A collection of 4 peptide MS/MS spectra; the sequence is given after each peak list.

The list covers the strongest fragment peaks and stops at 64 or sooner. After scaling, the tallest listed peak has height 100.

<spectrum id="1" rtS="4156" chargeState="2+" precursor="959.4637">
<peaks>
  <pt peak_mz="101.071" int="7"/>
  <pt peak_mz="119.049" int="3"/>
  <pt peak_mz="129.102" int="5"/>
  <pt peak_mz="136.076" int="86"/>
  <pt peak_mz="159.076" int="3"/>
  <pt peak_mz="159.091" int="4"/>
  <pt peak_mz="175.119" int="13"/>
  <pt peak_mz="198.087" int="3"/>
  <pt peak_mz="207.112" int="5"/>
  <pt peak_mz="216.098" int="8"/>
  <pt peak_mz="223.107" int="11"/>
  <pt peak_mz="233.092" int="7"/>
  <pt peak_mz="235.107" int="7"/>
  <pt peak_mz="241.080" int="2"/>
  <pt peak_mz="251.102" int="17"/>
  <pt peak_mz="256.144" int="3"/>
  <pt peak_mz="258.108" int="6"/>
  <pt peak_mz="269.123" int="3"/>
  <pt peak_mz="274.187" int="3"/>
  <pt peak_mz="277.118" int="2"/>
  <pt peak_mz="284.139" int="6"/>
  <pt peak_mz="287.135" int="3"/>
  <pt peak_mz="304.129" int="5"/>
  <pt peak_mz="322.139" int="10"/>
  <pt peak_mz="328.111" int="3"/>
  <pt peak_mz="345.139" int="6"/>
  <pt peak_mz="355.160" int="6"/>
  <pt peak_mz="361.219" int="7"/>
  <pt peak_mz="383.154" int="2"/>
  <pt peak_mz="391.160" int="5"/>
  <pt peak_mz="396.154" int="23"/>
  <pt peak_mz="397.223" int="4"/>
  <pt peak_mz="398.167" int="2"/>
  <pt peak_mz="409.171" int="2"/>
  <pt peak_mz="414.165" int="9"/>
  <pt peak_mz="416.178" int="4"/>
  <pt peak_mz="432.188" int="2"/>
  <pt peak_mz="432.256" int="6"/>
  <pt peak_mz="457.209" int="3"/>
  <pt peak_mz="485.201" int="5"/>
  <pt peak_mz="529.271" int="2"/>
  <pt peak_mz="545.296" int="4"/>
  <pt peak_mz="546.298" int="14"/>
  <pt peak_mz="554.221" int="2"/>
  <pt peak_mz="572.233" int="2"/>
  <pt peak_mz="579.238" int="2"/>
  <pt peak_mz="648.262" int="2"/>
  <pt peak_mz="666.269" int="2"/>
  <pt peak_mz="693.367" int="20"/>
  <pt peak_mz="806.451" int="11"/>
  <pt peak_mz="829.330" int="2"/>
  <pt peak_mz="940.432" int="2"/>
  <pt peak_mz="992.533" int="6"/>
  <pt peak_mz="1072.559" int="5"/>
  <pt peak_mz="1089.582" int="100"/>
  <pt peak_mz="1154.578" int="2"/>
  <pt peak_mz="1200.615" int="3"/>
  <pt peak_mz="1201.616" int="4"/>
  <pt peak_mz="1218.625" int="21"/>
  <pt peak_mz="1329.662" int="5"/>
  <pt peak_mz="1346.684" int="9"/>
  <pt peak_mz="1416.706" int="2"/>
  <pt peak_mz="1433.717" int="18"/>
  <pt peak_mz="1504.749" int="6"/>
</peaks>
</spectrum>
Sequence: YSYASQEPWLFNASVR
P(correct): 99%
Modified residues: none
Neutral mass: 1916.913 Da
Order taken from the database: Y1-S2
Peak annotations:
- 101.071: immonium Q
- 136.076: immonium Y
- 159.076: int(AS)
- 159.091: immonium W
- 175.119: y(1)
- 198.087: int(SQ-H2O)
- 207.112: int(YA-CO)
- 216.098: int(SQ)
- 223.107: a(2)
- 233.092: b(2)-H2O
- 235.107: int(YA)
- 251.102: b(2)
- 256.144: int(PW-CO)
- 258.108: int(QE)
- 269.123: int(ASQ-H2O)
- 274.187: y(2)
- 284.139: int(PW)
- 287.135: int(ASQ)
- 304.129: int(SYA-H2O)
- 322.139: int(SYA)
- 345.139: int(SQE)
- 355.160: int(QEP)
- 361.219: y(3)
- 396.154: b(3)-H2O
- 397.223: int(PWL)
- 409.171: int(SYAS)
- 414.165: b(3)
- 416.178: int(ASQE)
- 432.256: y(4)
- 457.209: a(4)
- 485.201: b(4)
- 529.271: y(5)-NH3
- 545.296: y(9)++
- 546.298: y(5)
- 554.221: b(5)-H2O
- 572.233: b(5)
- 693.367: y(6)
- 806.451: y(7)
- 829.330: b(7)
- 992.533: y(8)
- 1072.559: y(9)-NH3
- 1089.582: y(9)
- 1200.615: y(10)-H2O
- 1201.616: y(10)-H2O isotope
- 1218.625: y(10)
- 1329.662: y(11)-NH3
- 1346.684: y(11)
- 1433.717: y(12)
- 1504.749: y(13)

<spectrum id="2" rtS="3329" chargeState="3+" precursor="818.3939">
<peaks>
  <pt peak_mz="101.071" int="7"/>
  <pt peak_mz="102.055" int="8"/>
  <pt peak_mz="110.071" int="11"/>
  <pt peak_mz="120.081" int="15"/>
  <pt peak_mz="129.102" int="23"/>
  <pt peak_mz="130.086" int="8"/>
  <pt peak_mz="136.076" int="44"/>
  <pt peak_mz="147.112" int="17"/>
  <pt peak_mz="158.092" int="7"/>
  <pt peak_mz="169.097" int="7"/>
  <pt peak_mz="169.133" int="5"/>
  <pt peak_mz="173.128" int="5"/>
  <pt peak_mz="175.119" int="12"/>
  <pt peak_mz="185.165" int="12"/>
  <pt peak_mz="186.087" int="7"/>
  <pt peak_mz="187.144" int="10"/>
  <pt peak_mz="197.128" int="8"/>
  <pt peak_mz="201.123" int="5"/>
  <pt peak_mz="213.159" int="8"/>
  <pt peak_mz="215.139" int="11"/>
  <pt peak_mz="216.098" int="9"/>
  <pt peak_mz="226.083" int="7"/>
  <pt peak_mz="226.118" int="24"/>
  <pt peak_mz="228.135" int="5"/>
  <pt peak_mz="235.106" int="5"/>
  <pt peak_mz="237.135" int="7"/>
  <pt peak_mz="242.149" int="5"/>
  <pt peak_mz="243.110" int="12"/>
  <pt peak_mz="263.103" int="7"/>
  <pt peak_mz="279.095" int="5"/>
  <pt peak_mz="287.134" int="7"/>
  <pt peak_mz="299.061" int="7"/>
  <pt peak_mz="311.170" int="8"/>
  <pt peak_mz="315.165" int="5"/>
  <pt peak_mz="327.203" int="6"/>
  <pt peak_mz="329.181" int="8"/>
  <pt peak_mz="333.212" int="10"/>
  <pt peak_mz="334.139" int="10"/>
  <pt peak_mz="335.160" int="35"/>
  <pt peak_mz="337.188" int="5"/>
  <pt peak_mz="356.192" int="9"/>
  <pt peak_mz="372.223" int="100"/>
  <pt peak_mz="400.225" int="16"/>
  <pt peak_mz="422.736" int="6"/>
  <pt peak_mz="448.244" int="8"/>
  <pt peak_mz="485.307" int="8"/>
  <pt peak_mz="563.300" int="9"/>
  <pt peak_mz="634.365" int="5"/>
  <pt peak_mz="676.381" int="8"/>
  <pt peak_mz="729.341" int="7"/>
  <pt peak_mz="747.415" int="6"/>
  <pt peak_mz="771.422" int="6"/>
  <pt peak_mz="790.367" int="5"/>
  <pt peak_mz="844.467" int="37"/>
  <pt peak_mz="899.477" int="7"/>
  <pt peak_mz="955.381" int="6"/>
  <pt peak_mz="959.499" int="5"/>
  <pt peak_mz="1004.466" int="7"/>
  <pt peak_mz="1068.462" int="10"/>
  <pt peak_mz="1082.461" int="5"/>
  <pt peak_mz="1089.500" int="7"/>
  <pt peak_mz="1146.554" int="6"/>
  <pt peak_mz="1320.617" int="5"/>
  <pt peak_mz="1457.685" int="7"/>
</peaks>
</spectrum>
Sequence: KKENDSEEELEYDPALYPQR
P(correct): 90%
Modified residues: none
Protein's organism: Drosophila melanogaster
Neutral mass: 2452.160 Da
Order taken from the database: E3-Y12, P18-Q19
Peak annotations:
- 101.071: immonium Q
- 102.055: immonium E
- 129.102: b(2)++
- 136.076: immonium Y
- 158.092: y(1)-NH3
- 175.119: y(1)
- 400.225: y(3)
- 422.736: y(7)++
- 563.300: y(4)
- 676.381: y(5)
- 747.415: y(6)
- 844.467: y(7)
- 959.499: y(8)

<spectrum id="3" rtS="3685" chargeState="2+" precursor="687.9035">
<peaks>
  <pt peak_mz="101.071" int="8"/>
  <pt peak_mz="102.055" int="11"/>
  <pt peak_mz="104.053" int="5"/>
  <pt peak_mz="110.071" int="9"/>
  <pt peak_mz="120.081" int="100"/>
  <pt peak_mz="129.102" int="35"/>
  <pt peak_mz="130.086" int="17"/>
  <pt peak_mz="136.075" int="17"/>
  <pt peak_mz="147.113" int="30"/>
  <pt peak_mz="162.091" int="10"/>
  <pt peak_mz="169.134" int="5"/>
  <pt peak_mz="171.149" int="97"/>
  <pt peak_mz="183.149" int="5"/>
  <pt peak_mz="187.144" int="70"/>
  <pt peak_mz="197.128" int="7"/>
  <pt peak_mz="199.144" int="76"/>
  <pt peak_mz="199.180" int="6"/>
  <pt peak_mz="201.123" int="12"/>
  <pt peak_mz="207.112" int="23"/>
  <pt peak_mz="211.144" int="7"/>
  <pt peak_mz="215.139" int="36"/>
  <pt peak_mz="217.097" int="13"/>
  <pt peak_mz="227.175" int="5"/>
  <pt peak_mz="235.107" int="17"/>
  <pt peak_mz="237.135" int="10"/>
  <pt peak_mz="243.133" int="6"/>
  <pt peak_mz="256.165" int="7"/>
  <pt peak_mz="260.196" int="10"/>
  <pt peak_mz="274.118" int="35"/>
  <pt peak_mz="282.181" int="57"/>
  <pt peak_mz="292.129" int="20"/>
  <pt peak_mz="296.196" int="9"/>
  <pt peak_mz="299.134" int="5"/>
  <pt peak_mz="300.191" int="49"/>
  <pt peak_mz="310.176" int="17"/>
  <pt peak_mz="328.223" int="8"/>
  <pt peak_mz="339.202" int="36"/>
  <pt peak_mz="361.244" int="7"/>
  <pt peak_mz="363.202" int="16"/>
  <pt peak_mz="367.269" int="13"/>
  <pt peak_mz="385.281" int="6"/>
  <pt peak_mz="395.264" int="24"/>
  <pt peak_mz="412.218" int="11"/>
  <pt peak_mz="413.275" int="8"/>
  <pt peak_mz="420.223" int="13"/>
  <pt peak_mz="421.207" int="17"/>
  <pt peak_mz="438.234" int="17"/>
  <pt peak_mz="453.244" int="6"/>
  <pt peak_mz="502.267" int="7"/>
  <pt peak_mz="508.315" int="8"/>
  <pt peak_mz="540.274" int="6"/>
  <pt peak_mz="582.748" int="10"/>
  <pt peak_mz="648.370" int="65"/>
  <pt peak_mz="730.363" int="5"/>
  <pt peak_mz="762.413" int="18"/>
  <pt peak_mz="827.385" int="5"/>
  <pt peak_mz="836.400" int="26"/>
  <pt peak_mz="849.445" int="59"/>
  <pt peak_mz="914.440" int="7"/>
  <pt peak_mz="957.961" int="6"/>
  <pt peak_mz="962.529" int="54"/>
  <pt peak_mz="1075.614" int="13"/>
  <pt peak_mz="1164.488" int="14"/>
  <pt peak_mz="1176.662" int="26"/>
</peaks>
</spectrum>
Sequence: VVTIISNPLQYK
P(correct): 99%
Modified residues: none
Neutral mass: 1373.792 Da
Order taken from the database: P8-L9
Peak annotations:
- 101.071: immonium Q
- 129.102: y(1)-H2O
- 130.086: y(1)-NH3
- 136.075: immonium Y
- 147.113: y(1)
- 171.149: a(2)
- 183.149: int(PL-CO)
- 187.144: int(TI-CO)
- 197.128: int(TI-H2O)
- 199.144: b(2)
- 199.180: int(II-CO)
- 201.123: int(VT)
- 211.144: int(PL)
- 215.139: int(TI)
- 227.175: int(II)
- 282.181: b(3)-H2O
- 292.129: int(QY)
- 299.134: int(SNP)
- 300.191: b(3)
- 310.176: y(2)
- 328.223: int(TII)
- 339.202: int(PLQ)
- 385.281: a(4)
- 395.264: b(4)-H2O
- 412.218: int(ISNP)
- 413.275: b(4)
- 420.223: y(3)-H2O
- 421.207: y(3)-NH3
- 438.234: y(3)
- 453.244: int(NPLQ)
- 502.267: int(PLQY)
- 648.370: y(5)
- 762.413: y(6)
- 849.445: y(7)
- 962.529: y(8)
- 1075.614: y(9)
- 1176.662: y(10)

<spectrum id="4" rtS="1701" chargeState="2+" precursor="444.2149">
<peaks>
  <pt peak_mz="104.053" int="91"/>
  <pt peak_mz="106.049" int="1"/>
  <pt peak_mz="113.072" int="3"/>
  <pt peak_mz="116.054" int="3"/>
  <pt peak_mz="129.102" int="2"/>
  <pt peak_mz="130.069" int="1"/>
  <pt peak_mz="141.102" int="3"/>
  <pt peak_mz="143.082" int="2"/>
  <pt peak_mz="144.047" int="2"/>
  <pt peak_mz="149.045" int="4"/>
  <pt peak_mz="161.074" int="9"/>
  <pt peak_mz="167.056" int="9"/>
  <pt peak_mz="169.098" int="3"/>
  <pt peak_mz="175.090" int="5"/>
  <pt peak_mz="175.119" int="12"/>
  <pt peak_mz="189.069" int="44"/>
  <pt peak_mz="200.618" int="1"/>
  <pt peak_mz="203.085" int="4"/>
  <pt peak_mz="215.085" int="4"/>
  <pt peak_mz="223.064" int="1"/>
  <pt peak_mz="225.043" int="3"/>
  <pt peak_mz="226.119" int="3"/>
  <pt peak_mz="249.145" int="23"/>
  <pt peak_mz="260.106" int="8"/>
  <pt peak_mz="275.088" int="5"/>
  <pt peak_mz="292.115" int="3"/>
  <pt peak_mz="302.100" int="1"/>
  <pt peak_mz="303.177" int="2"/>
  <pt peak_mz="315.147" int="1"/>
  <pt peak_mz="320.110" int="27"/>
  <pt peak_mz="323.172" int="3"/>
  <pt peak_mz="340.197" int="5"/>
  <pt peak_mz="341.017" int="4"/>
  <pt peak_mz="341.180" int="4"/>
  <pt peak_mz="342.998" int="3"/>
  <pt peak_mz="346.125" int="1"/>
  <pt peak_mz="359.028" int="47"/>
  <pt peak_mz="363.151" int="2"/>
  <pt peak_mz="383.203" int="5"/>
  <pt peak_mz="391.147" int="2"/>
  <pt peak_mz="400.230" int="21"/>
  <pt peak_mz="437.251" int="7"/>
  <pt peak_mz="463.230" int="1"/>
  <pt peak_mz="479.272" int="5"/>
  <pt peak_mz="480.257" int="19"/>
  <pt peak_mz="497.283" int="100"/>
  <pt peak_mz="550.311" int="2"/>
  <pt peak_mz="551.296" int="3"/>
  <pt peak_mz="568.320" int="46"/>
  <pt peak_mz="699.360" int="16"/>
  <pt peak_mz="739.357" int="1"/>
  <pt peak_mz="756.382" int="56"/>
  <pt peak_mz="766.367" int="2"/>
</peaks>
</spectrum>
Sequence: MGMAPPQR
P(correct): 99%
Modified residues: none
Protein's organism: Drosophila melanogaster
Neutral mass: 886.415 Da
Order taken from the database: none
Peak annotations:
- 104.053: immonium M
- 141.102: int(AP-CO)
- 161.074: a(2)
- 169.098: int(AP)
- 175.090: int(MA-CO)
- 175.119: y(1)
- 189.069: b(2)
- 203.085: int(MA)
- 226.119: int(PQ)
- 249.145: y(4)++
- 260.106: int(GMA)
- 292.115: a(3)
- 302.100: b(3)-H2O
- 303.177: y(2)
- 320.110: b(3)
- 323.172: int(PPQ)
- 363.151: a(4)
- 383.203: y(3)-NH3
- 391.147: b(4)
- 400.230: y(3)
- 479.272: y(4)-H2O
- 480.257: y(4)-NH3
- 497.283: y(4)
- 551.296: y(5)-NH3
- 568.320: y(5)
- 699.360: y(6)
- 739.357: y(7)-NH3
- 756.382: y(7)

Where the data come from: The sample material stems from Drosophila melanogaster. Protein cleavage by trypsin. Spectra from Q Exactive, fragmentation method HCD.